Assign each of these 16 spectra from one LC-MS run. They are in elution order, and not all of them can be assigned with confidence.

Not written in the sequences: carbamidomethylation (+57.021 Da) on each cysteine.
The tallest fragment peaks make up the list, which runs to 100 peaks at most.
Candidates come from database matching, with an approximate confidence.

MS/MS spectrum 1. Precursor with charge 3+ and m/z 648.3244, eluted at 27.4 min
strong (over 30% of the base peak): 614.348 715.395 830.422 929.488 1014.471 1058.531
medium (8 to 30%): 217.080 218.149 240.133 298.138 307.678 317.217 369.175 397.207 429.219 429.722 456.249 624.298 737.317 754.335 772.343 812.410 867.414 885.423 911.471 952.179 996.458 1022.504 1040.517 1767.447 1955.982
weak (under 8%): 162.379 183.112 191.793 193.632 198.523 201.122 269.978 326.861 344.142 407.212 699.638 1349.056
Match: EKAEEQGLEVDTPAEVAK
How sure: 90%
Fragment annotation:
201.122: y2-NH3+
217.080: int(DT)
218.149: y2+
240.133: b2-H2O+
298.138: int(PAE)
307.678: y6++
317.217: y3+
344.142: int(EVD)
397.207: int(PAEV)
614.348: y6+
715.395: y7+
754.335: b7-H2O+
772.343: b7+
812.410: y8-H2O+
830.422: y8+
867.414: b8-H2O+
885.423: b8+
929.488: y9+
996.458: b9-H2O+
1014.471: b9+
1040.517: y10-H2O+
1058.531: y10+

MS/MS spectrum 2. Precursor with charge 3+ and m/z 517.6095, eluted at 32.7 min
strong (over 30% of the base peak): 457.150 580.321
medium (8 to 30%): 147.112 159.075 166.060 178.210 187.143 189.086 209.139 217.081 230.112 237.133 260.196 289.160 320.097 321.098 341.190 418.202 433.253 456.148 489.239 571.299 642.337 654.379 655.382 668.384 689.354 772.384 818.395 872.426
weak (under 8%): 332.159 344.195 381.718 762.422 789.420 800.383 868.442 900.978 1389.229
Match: HVPVFVTEAMVGHK
How sure: 99%
Fragment annotation:
147.112: y1+
209.139: a2+
237.133: b2+
341.190: y3+
344.195: int(PVF)
381.718: b7-H2O++
433.253: b4+
571.299: y5+
580.321: b5+
642.337: y6+
762.422: b7-H2O+
872.426: y8+

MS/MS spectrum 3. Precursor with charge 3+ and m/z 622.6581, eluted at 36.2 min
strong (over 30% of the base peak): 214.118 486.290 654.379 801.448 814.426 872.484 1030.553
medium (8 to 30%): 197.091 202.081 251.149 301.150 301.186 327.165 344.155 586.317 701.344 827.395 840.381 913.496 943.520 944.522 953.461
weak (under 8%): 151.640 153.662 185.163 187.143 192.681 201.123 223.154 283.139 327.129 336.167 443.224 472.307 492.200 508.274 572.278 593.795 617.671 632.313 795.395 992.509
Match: TVHETSAGGLVIDGIDGPK
How sure: 90%
Fragment annotation:
201.123: b2+
301.186: y3+
586.317: y6+
701.344: y7+
814.426: y8+
840.381: b9+
913.496: y9+
953.461: b10+

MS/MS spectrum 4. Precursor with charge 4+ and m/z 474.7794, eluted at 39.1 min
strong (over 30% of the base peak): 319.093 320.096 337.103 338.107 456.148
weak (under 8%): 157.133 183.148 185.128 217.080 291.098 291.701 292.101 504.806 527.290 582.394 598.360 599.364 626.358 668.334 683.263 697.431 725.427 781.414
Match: VRVDGVVYPLTDPPKLK
How sure: 90%
Fragment annotation:
291.701: y5++
504.806: y9++
527.290: b5+
582.394: y5+
598.360: a6+
626.358: b6+
697.431: a7+
725.427: b7+

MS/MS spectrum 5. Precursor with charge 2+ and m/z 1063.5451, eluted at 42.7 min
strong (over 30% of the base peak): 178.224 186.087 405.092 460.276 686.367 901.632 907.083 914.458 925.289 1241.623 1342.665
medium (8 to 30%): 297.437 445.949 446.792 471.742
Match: ANLKEDLTPDELTPELAEK
How sure: 90%
Fragment annotation:
186.087: b2+
460.276: y4+
686.367: y6+
914.458: y16++
1241.623: y11+
1342.665: y12+

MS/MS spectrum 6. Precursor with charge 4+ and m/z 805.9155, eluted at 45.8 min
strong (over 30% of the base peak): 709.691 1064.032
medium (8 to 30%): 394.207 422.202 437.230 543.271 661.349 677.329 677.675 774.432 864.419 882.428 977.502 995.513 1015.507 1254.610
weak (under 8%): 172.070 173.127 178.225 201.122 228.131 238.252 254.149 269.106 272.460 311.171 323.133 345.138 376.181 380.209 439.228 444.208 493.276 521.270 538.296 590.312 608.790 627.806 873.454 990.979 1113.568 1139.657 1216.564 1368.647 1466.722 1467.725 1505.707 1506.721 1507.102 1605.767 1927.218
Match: QGPGVVTAGDIVPPAGVTVHNPDMHIATLNDK
How sure: 90%
Fragment annotation:
173.127: int(VT-CO)
201.122: int(VT)
228.131: int(LN)
254.149: int(PGV)
269.106: int(MH)
311.171: int(GPGV)
323.133: b4-NH3+
345.138: int(TAGD)
376.181: y3+
422.202: b5-NH3+
439.228: b5+
444.208: int(TLND)
521.270: b6-NH3+
538.296: b6+
590.312: y5+
627.806: y11++
661.349: y6+
709.691: y20+++
774.432: y7+
864.419: b10-H2O+
882.428: b10+
977.502: b11-H2O+
995.513: b11+
1015.507: y19++
1064.032: y20++
1113.568: y21++
1254.610: y11+
1368.647: y12+
1505.707: y13+
1506.721: y13+ M+1

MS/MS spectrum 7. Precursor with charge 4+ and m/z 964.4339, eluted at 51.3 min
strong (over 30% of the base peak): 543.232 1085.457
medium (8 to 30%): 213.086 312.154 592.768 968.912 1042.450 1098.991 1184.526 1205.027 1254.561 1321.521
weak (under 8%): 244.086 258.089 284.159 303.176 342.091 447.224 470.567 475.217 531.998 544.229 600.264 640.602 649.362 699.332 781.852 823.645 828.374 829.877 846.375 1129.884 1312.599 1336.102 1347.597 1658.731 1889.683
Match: GGRCEACSGDGTIKIEMNFLPDVYVPCEVCHGAR
How sure: 90%
Fragment annotation:
213.086: int(PD)
258.089: int(PC)
303.176: y3+
312.154: int(PDV)
475.217: int(PDVY)
543.232: y9++
592.768: y10++
600.264: y5+
699.332: y6+
781.852: b15++
828.374: y7+
829.877: y14++
846.375: b16++
968.912: b18++
1042.450: b19++
1085.457: y9+
1098.991: b20++
1184.526: y10+
1205.027: b22++
1254.561: b23++
1321.521: b13+
1336.102: b24++
1347.597: y11+
1658.731: y14+

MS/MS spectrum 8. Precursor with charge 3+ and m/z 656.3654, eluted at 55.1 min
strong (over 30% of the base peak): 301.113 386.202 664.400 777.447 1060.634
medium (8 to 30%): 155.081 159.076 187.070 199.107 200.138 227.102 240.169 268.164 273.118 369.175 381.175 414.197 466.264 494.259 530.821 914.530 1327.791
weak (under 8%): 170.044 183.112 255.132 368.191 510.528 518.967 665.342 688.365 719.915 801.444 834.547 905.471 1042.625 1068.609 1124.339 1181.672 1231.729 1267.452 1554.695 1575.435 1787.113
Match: GENIPEPGIPESFKVLLK
How sure: 90%
Fragment annotation:
155.081: int(PG)
159.076: a2+
187.070: b2+
199.107: int(PE-CO)
227.102: int(PE)
268.164: int(PGI)
273.118: a3+
301.113: b3+
381.175: int(PEPG)
386.202: a4+
414.197: b4+
494.259: int(PEPGI)
530.821: y9++
664.400: y12++
688.365: int(PESFKV)
719.915: y13-H2O++
777.447: y14++
834.547: y7+
1042.625: y9-H2O+
1060.634: y9+
1327.791: y12+

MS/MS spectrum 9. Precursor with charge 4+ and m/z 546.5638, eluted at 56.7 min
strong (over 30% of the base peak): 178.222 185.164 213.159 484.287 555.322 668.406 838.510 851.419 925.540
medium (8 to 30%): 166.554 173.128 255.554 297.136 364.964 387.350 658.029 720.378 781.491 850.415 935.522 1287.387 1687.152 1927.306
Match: LVVAALHWDGPVSGLIASHLK
How sure: 90%
Fragment annotation:
185.164: a2+
213.159: b2+
484.287: y4+
555.322: y5+
668.406: y6+
781.491: y7+
838.510: y8+
925.540: y9+

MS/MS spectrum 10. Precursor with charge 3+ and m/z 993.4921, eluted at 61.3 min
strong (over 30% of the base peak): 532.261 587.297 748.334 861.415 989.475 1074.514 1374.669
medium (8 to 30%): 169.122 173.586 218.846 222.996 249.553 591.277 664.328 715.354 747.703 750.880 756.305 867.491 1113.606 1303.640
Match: ATGDVFNQAGLVATTASATNVQLSENGWR
How sure: 90%
Fragment annotation:
532.261: y4+
591.277: b6+
748.334: y6+
861.415: y7+
989.475: y8+
1074.514: b11+
1303.640: y11+
1374.669: y12+

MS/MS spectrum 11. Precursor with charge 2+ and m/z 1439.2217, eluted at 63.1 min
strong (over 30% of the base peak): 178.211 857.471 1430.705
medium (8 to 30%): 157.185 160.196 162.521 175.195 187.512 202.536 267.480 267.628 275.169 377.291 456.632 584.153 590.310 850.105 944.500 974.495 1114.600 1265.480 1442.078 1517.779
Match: QFLGQMDKPDVDFIEGLSPAVSIDQK
How sure: 60%
Fragment annotation:
275.169: y2+
590.310: y5+
857.471: y8+
944.500: y9+
1114.600: y11+
1430.705: prec-NH3++

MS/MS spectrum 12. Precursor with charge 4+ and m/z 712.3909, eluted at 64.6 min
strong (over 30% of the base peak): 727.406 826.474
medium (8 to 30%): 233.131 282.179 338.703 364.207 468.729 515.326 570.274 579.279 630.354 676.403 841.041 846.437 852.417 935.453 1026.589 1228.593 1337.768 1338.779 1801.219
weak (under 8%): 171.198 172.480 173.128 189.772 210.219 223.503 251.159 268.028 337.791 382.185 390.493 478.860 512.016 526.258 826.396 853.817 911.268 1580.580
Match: VADHTGVTATFGAPLAPTLTVVPDALVGR
How sure: 90%
Fragment annotation:
282.179: int(APL)
364.207: y7++
382.185: b8-H2O++
515.326: y5+
570.274: b12-H2O++
579.279: b12++
630.354: y6+
727.406: y7+
826.474: y8+
852.417: b9+
935.453: b10-H2O+
1026.589: y10+
1228.593: b13+
1337.768: y13+
1338.779: y13+ M+1

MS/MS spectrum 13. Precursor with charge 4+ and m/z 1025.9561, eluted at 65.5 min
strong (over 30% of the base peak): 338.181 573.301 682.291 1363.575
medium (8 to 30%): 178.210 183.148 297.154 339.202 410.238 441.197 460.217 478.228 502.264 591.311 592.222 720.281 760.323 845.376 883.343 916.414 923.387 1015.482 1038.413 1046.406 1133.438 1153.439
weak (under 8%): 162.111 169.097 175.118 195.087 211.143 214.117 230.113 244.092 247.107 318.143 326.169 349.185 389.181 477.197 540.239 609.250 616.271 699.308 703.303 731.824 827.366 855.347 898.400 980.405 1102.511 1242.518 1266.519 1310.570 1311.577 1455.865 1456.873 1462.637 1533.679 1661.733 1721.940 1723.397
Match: AAAYTIPSYEDQYYSPDFGQATGAAVPLDDYGYSDYR
How sure: 90%
Fragment annotation:
175.118: y1+
183.148: int(IP-CO)
211.143: int(IP)
214.117: b3+
230.113: int(ATG)
244.092: int(DQ)
326.169: int(PLD)
338.181: y2+
339.202: int(AAVP)
441.197: int(PLDD)
460.217: b5-H2O+
477.197: int(PSYE)
478.228: b5+
540.239: y4+
573.301: b6-H2O+
591.311: b6+
592.222: int(PSYED)
616.271: int(PDFGQA)
682.291: y11++
703.303: y5+
720.281: int(PSYEDQ)
731.824: y12++
760.323: y6+
923.387: y7+
1038.413: y8+
1153.439: y9+
1266.519: y10+
1363.575: y11+
1462.637: y12+
1533.679: y13+
1661.733: y15+

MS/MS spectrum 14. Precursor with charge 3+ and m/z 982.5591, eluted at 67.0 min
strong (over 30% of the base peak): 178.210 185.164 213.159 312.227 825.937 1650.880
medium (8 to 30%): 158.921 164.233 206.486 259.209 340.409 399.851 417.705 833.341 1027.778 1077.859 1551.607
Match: IVVIGSGATAVTLIPSLVNGGAAHVTMLQR
How sure: 60%
Fragment annotation:
185.164: a2+
213.159: b2+
312.227: b3+
825.937: y16++
1650.880: y16+

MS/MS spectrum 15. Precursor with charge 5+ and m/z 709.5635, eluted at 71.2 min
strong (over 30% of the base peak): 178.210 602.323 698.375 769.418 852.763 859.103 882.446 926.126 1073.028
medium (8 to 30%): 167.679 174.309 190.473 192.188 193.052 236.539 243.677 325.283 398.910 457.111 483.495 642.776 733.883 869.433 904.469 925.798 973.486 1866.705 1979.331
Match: RDEIIAAMAQTAKPYFGDVAEMTYLQWLRR
How sure: 60%
Fragment annotation:
698.375: b6+
733.883: y11++
769.418: b7+
869.433: y14++
882.446: b8-H2O+
925.798: y23+++
926.126: y23+++ M+1
1073.028: y17++

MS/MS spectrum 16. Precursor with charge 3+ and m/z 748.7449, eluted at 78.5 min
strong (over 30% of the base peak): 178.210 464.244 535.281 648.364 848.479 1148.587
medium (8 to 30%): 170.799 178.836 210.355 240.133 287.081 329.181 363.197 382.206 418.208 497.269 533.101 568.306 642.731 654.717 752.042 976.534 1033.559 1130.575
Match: GSIAASVVGQLLDGGATVIATTSR
How sure: 90%
Fragment annotation:
240.133: b3-H2O+
329.181: b4+
363.197: y3+
382.206: b5-H2O+
464.244: y4+
535.281: y5+
568.306: b7-H2O+
648.364: y6+
848.479: y8+
976.534: y10+
1033.559: y11+
1130.575: y12-H2O+
1148.587: y12+

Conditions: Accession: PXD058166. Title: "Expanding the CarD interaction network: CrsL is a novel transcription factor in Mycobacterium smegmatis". The sample was taken from Mycolicibacterium smegmatis. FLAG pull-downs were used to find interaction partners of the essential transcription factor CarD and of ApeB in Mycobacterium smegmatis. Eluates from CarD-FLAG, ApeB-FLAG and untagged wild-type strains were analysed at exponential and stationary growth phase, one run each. Conditions of this sample: material: cells; genotype: CarD-FLAG; treatment: anhydrotetracycline induction; dose: 1 ng/mL anhydrotetracycline; time: exponential phase (6 h); medium: Middlebrook 7H9 with 0.2% glycerol and 0.05% Tween 80; extract: anti-FLAG immunoprecipitation eluate. Proteolysis: trypsin. Spectra were recorded on Orbitrap Fusion Lumos using HCD fragmentation.